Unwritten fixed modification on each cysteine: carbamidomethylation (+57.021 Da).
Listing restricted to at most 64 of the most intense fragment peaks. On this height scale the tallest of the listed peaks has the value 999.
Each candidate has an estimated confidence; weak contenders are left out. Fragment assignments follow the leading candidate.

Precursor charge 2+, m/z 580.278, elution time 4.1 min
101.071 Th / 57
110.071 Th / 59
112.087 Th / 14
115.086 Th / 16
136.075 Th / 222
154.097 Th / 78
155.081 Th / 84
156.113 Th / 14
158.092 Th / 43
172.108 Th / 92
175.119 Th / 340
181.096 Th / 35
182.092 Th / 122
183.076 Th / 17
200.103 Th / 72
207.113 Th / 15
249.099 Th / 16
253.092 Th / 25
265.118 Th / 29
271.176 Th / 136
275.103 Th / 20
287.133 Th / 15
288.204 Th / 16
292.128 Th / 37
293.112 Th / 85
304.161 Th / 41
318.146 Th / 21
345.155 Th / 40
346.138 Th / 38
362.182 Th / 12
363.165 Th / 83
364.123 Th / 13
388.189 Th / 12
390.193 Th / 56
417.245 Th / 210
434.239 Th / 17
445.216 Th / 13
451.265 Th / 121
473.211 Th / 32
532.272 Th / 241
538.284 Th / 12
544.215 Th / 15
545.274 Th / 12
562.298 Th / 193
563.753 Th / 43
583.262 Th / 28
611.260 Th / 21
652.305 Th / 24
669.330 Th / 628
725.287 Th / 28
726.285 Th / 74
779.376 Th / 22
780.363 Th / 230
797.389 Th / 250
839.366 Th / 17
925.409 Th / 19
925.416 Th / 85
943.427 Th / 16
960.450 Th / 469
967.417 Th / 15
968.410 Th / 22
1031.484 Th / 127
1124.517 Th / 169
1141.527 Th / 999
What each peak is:
101.071 → a1+
110.071 → imm. H
112.087 → imm. R-NH3
136.075 → imm. Y
158.092 → y1-NH3+
172.108 → a2+
175.119 → y1+
182.092 → b2-H2O+
183.076 → b2-NH3+
200.103 → b2+
253.092 → HD internal
287.133 → y2-NH3+
292.128 → YQ internal
304.161 → y2+
345.155 → b3-H2O+
346.138 → b3-NH3+
363.165 → b3+
390.193 → y6-H2O++
417.245 → y3+
473.211 → b4-H2O+
532.272 → y4+
544.215 → YQHD internal
611.260 → b5-NH3+
652.305 → y5-NH3+
669.330 → y5+
726.285 → b6-NH3+
779.376 → y6-H2O+
780.363 → y6-NH3+
797.389 → y6+
839.366 → b7-NH3+
943.427 → y7-NH3+
960.450 → y7+
967.417 → b8-H2O+
968.410 → b8-NH3+
1031.484 → y8+
Suggested sequence: QAYQHDLER (0.99)
Modified residues: none | Calculated monoisotopic mass: 1158.5418 Da | Matched intensity: 62% | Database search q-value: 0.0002 | Precursor neutral mass: 1158.541 Da | Order not shown by the fragments: none

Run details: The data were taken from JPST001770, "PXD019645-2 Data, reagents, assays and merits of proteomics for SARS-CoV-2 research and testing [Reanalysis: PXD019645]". Enzyme used for proteolysis: trypsin. Instrument: Orbitrap Fusion Lumos.